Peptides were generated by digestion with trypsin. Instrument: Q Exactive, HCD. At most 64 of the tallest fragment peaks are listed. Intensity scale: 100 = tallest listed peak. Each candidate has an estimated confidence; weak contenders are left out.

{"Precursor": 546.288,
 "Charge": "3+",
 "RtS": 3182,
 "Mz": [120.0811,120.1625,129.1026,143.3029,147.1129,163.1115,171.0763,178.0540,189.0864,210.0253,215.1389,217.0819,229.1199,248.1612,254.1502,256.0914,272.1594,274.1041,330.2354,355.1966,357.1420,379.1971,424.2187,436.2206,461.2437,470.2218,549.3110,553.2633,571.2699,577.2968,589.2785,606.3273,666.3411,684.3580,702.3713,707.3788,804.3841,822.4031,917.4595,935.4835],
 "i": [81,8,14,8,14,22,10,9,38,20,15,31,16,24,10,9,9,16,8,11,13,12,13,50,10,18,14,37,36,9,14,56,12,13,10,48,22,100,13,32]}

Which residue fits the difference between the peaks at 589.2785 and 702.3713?
Gap: 113.0928 | Match: leucine or isoleucine (L/I) | Residue mass: 113.0841

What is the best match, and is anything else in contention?
1. SEGTLTIIDTGIGMTK (very strong)

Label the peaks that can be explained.
y1-H2O 129.10 | y1 147.11 | a2 189.09 | int TL 215.14 | b2 217.08 | int ID 229.12 | y2 248.16 | int GTL-H2O 254.15 | b3-H2O 256.09 | int GTL 272.16 | b3 274.10 | b4-H2O 357.14 | y3 379.20 | y4 436.22 | b5-H2O 470.22 | y5 549.31 | b6-H2O 571.27 | b6 589.28 | y6 606.33 | b7-H2O 684.36 | b7 702.37 | y7 707.38 | y8-H2O 804.38 | y8 822.40 | y9-H2O 917.46 | y9 935.48

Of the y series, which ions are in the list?
y1, y2, y3, y4, y5, y6, y7, y8 and y9.

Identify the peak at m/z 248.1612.
At m/z 248.1612 the ion is y2, which denotes the last 2 residues (TK), charge 1+.